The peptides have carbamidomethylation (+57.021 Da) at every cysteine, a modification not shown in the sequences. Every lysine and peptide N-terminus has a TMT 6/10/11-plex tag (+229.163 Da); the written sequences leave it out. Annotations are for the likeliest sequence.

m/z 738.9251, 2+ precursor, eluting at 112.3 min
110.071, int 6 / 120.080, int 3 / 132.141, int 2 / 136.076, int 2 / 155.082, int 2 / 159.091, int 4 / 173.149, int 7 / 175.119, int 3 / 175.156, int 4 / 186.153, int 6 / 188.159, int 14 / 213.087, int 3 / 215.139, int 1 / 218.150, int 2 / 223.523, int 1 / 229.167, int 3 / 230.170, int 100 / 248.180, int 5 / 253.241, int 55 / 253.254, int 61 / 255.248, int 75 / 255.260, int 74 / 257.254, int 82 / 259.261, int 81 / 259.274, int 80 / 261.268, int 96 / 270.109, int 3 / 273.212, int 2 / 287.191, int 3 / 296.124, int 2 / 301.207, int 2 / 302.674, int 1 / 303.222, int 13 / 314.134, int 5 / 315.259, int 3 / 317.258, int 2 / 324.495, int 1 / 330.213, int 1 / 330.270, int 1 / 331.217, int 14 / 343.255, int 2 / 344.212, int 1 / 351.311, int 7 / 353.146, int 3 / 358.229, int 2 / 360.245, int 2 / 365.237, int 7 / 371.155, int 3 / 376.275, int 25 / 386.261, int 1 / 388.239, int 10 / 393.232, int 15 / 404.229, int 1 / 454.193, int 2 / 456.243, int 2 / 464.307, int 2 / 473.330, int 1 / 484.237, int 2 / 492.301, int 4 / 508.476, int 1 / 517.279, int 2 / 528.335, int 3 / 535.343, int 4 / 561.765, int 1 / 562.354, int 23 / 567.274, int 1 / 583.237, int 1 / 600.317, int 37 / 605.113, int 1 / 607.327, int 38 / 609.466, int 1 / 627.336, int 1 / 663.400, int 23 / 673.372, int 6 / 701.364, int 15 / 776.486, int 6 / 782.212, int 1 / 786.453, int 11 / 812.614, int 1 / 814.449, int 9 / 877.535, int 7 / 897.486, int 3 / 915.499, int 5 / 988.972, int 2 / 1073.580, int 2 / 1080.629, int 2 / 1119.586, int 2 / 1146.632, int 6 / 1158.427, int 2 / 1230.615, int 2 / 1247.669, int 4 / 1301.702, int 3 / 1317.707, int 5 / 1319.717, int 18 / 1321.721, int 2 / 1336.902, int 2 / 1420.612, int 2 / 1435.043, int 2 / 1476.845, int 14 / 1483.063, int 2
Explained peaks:
ion	m/z
y1	376.275
y2	562.354
y3	663.400
y4	776.486
y5	877.535
y8	1146.632
b1	331.217
b2	388.239
b4	600.317
b5	701.364
b6	814.449
b7	915.499
b7-H2O	897.486
a1	303.222
a2	360.245
a5	673.372
a6	786.453
precursor	1476.845
imm W	159.091
tag ion	230.170
Possible sequences:
  TGPDTITWK [99%]
PTMs: only the fixed ones | Calculated monoisotopic mass: 1475.8390 Da | Precursor mass error: -2.3 ppm | Intensity explained: 28% | Bond coverage: 7 of 8 | Precursor neutral mass: 1475.836 Da | Residues the ladder does not order: P3-D4

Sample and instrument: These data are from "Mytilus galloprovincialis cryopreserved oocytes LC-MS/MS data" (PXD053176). The analysed material came from Mytilus galloprovincialis. Sample conditions: material: oocytes; multiplexed conditions: seawater control, DMSO 1.5 M, ethylene glycol 1.5 M, each cryoprotectant with flash freezing or monitored slow freezing; fraction: 5. The proteins were cleaved with trypsin. Acquisition instrument: LTQ Orbitrap Elite.